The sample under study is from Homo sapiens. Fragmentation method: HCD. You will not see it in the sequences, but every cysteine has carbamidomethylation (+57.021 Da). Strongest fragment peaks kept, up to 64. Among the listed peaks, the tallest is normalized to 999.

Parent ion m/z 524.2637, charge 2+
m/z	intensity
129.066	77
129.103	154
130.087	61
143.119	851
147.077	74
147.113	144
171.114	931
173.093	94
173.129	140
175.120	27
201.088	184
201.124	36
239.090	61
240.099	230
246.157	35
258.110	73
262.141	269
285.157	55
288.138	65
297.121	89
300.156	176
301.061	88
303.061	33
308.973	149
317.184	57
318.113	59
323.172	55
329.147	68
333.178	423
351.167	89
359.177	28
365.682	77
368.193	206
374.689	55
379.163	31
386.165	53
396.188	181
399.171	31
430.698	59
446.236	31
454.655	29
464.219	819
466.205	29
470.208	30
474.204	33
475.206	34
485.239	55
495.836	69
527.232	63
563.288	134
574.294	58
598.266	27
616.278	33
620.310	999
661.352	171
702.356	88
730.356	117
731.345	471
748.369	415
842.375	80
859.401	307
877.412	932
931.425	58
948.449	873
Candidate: VAEQGVMADK - 0.99
Mods: none
Chemical formula: C43H74N12O16S
Calculated mass: 1046.5066 Da
Error: +5.9 ppm
Intensity explained: 80%
Cleavages seen: 9 of 9
Source protein: SH3 domain-binding protein 5-like (SH3BP5L, Q7L8J4)
Position in protein: 153-162
Neutral mass: 1046.513 Da
Order not shown by the fragments: none
Marked peaks: y1-H2O+ = 129.103, y1-NH3+ = 130.087, a2+ = 143.119, y1+ = 147.113, b2+ = 171.114, int(AE-CO) = 173.093, int(AE) = 201.088, int(EQ-H2O) = 240.099, int(EQ) = 258.110, y2+ = 262.141, int(QGV) = 285.157, int(GVM) = 288.138, b3+ = 300.156, int(MAD) = 318.113, int(AEQ) = 329.147, y3+ = 333.178, int(GVMA) = 359.177, y7-H2O++ = 365.682, y7++ = 374.689, y8-NH3++ = 430.698, y4+ = 464.219, b5+ = 485.239, y5+ = 563.288, y6+ = 620.310, y7-H2O+ = 730.356, y7-NH3+ = 731.345, y7+ = 748.369, y8-H2O+ = 859.401, y8+ = 877.412, y9-NH3+ = 931.425, y9+ = 948.449